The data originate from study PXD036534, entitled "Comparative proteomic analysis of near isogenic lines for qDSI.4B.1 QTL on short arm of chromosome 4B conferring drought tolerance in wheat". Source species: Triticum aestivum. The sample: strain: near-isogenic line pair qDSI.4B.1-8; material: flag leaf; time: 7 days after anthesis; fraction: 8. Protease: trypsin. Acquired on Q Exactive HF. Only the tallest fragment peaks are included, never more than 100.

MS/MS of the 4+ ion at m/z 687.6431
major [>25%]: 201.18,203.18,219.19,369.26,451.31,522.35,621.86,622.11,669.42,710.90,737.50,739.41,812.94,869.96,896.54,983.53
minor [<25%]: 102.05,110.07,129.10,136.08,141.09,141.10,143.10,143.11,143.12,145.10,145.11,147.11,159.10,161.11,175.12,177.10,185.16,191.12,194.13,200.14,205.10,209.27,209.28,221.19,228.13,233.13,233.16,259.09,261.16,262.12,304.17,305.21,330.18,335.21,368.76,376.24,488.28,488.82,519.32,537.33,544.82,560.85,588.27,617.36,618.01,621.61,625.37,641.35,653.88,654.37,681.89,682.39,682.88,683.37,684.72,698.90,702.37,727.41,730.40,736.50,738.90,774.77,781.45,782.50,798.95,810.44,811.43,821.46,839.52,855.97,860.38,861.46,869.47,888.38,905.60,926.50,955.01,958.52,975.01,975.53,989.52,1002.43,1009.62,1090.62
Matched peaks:
102.05,Imm-E
177.10,internal GF-CO
200.14,internal NL-CO
205.10,internal GF
228.13,internal NL
233.16,internal LF-CO
261.16,internal LF
262.12,internal FN
335.21,y3++
369.26,b1++
451.31,y1
488.82,b4++
522.35,y2
560.85,b6++
625.37,b7++
653.88,b8++
669.42,y3
682.39,b9++
710.90,b10++
730.40,b11-H2O++
737.50,b1
739.41,b11++
782.50,y4
812.94,b12++
839.52,y5
869.96,b13++
896.54,y6
905.60,b3
926.50,b14++
955.01,b15++
975.01,b16-NH3++
983.53,b16++
1009.62,y7
Proposed sequence: (+304.21)-K(+304.21)PAAGSEGGGGFNLGGLFAK(+304.21)
Confidence: 99%
Modifications: an iTRAQ 8-plex tag on the N-terminus, an iTRAQ 8-plex tag on K1 and an iTRAQ 8-plex tag on K20; Intensity explained: 53%; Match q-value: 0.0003